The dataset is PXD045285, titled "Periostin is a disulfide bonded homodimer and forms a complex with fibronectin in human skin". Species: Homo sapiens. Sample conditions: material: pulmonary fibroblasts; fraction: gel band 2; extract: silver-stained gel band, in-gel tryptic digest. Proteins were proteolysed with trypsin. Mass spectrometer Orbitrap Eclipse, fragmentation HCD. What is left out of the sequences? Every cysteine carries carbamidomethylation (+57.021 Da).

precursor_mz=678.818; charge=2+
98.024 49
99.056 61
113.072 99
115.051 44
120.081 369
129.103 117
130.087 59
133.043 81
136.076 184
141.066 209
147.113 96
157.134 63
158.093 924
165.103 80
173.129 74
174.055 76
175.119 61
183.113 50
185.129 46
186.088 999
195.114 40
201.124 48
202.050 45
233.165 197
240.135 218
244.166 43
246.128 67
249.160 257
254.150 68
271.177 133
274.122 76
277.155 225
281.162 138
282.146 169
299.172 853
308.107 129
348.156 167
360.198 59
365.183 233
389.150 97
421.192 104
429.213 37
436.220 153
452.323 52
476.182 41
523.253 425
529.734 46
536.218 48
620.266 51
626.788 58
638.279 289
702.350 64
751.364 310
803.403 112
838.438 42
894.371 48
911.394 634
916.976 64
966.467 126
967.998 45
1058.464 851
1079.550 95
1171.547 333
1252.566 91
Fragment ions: y1 +K at 147.11; y2 +W(diox) at 365.18; y3 +A at 436.22; y4 +S at 523.25; y5 +D at 638.28; y6 +L at 751.36; y7 +C at 911.39; y8 +F at 1058.46; y8^2+ at 529.73; y9 +L at 1171.55; b2 +NA at 186.09; b3 +L at 299.17; y1-H2O at 129.10; y1-NH3 at 130.09; y2-NH3 at 348.16; y5-H2O at 620.27; y7-NH3 at 894.37; b3-H2O at 281.16; b3-NH3 at 282.15; b4-NH3 at 429.21; a2 at 158.09; a3 at 271.18; int. AL-CO at 157.13; int. AL at 185.13; int. CL-CO at 246.13; int. CL at 274.12; int. FC at 308.11; int. CLD at 389.15; int. LFC at 421.19; int. CLDS at 476.18; int. FCLD at 536.22; immonium F at 120.08; immonium C(cam) at 133.04
Putative peptide: NALFCLDSAW(diox)K
Confidence: 90%
Mods: dioxidation on W10 | Matched intensity: 74% | Bonds covered: 9 of 10 | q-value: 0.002 | Protein's organism: Bos taurus